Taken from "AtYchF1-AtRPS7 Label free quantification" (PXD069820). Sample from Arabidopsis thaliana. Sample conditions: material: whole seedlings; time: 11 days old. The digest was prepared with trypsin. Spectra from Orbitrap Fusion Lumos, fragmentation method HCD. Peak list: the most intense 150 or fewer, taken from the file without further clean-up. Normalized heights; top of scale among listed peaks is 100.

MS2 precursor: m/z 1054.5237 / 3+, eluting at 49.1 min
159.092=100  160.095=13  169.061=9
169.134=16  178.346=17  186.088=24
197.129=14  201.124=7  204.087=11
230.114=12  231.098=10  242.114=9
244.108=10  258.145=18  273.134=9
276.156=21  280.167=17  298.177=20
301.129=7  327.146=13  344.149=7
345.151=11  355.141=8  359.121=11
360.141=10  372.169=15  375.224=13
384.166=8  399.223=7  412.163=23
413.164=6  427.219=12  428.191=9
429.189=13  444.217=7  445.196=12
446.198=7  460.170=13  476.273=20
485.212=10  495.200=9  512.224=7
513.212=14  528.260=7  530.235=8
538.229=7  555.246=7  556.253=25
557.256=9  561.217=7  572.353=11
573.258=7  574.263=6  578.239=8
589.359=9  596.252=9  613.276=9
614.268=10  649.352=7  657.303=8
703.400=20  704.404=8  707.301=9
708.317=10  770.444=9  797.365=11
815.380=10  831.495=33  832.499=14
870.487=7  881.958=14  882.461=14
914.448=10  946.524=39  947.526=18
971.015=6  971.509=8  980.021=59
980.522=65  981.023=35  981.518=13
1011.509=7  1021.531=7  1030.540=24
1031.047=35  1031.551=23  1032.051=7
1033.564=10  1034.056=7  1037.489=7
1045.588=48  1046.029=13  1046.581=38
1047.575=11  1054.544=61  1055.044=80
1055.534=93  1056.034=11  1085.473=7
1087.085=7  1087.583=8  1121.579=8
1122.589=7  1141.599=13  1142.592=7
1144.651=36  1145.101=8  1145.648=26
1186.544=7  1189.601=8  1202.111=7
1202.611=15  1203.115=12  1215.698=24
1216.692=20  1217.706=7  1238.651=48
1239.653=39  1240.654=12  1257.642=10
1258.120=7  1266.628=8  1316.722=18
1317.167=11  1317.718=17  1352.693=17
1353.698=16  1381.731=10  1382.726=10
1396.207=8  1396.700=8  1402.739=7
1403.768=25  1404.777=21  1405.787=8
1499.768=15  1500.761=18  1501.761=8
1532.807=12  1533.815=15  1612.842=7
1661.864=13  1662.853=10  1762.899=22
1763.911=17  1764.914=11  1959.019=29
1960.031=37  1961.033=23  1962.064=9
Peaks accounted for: y2 (276.156), y3 (375.224), y4 (476.273), y5 (589.359), y6 (703.400), y7 (831.495), y8 (946.524), y9 (1045.588), y10 (1144.651), y11 (1215.698), y13 (1403.768), y14 (1532.807), y15 (1661.864), y16 (1762.899), y16 2+ (881.958), y18 (1959.019), y18 2+ (980.021), y19 2+ (1030.540), y20 2+ (1087.085), y22 2+ (1202.111), b2 (186.088), b3 (372.169), b4 (429.189), b5 (530.235), y2-H2O (258.145), y18-H2O 2+ (971.015), y18-NH3 2+ (971.509), y19-H2O 2+ (1021.531), y23-NH3 2+ (1257.642), b2-NH3 (169.061), b3-NH3 (355.141), b4-NH3 (412.163), b5-H2O (512.224), b5-NH3 (513.212), b6-H2O (613.276), int(PV-CO) (169.134), int(PV) (197.129), int(VT) (201.124), int(TQ) (230.114), int(TE) (231.098), int(WG) (244.108), int(NW-CO) (273.134), int(TPV-H2O) (280.167), int(TPV) (298.177), int(NW) (301.129), int(DDI) (344.149), int(QDD) (359.121), int(TEE) (360.141), int(TPVT) (399.223), int(DITP) (427.219), int(DDIT) (445.196), int(TQDD) (460.170), Imm-W (159.092), Imm-W isotope (160.095), b4-NH3 isotope (413.164), int(DDIT) isotope (446.198), y6 isotope (704.404), y7 isotope (832.499), y16 2+ isotope (882.461), y8 isotope (947.526), y18 2+ isotope (980.522), y18 2+ 2nd isotope (981.023), y18 2+ 3rd isotope (981.518), y19 2+ isotope (1031.047), y19 2+ 2nd isotope (1031.551), y19 2+ 3rd isotope (1032.051), y20 2+ isotope (1087.583), y10 isotope (1145.648), y22 2+ isotope (1202.611), y22 2+ 2nd isotope (1203.115), y11 isotope (1216.692), y13 isotope (1404.777), y13 2nd isotope (1405.787), y14 isotope (1533.815), y16 isotope (1763.911), y16 2nd isotope (1764.914), y18 isotope (1960.031), y18 2nd isotope (1961.033)
Leading candidate: ANWGTTQDDITPVTEESTAVVDKNLTVEK
Certainty: very strong, 99%
Alternatives: n/a
Modified residues: none | Formula: C135H217N35O52 | Calculated monoisotopic mass: 3160.5412 Da | Mass error: +2.6 ppm | Matched intensity: 58% | Cleavages seen: 22 of 28 | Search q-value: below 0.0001 | Measured neutral mass: 3160.549 Da | Residues the ladder does not order: A1-N2, T6-Q7, P12-V13, S17-T18, E28-K29